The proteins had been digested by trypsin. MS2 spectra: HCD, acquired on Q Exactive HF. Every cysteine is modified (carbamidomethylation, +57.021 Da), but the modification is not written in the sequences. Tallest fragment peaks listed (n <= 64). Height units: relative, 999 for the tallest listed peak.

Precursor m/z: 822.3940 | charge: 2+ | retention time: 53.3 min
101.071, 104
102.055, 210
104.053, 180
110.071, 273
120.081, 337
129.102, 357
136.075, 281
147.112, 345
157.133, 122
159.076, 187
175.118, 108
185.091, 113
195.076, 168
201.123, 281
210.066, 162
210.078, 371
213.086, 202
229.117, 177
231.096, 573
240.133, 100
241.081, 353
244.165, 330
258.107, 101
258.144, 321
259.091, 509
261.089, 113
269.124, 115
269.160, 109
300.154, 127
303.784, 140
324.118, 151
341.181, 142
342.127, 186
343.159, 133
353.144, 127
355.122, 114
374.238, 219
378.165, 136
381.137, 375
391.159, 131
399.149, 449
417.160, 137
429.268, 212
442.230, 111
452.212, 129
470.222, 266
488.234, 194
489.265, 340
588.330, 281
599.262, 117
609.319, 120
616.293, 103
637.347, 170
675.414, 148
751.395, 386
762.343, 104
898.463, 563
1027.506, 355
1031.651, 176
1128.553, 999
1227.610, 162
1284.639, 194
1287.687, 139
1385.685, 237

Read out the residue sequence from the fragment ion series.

At charge 2+, a precursor m/z of 822.3940 gives a neutral mass of 1642.773 Da.

y series, C-terminal end first, starting from the mass of water plus a proton (19.018):
y1 147.112: +128.094 = K
y3 374.238: +227.126 = a gap consistent with A + R, or L/I + N, or Q + V
y4 489.265: +115.027 = D
y5 588.330: +99.065 = V
y6 751.395: +163.065 = Y
y7 898.463: +147.068 = F
y8 1027.506: +129.043 = E
y9 1128.553: +101.047 = T
y10 1227.610: +99.057 = V
y11 1284.639: +57.029 = G
y12 1385.685: +101.046 = T
From the final y ion to the whole peptide (MH+): 258.10 = possibly E + E

b ladder, starting at 1.007 for a proton, read from the N-terminus:
b2 259.091: +258.084 = possibly E + E
b4 417.160: +158.069 = a gap consistent with A + S, or G + T

So far the sequence reads {258.084}TGVTEFYVD{227.126}K, with masses in place of the unread parts.

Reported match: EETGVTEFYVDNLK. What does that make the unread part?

Gap 258.084 -> EE (258.085)
Gap 227.126 -> NL (227.127)
Its calculated mass is 1642.773 Da, and the precursor gives 1642.773.

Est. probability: 0.99
Identified fragments: 102.06 (a1), 120.08 (Imm-F), 129.10 (y1-H2O), 136.08 (Imm-Y), 147.11 (y1), 159.08 (int TG), 201.12 (int VT), 231.10 (a2), 240.13 (int TGV-H2O), 241.08 (b2-H2O), 258.14 (int TGV), 259.09 (b2), 342.13 (b3-H2O), 343.16 (int DNL), 374.24 (y3), 378.17 (int TEF), 399.15 (b4-H2O), 417.16 (b4), 442.23 (int VDNL), 489.27 (y4), 588.33 (y5), 599.26 (b6-H2O), 751.40 (y6), 898.46 (y7), 1027.51 (y8), 1128.55 (y9), 1227.61 (y10), 1284.64 (y11), 1385.69 (y12)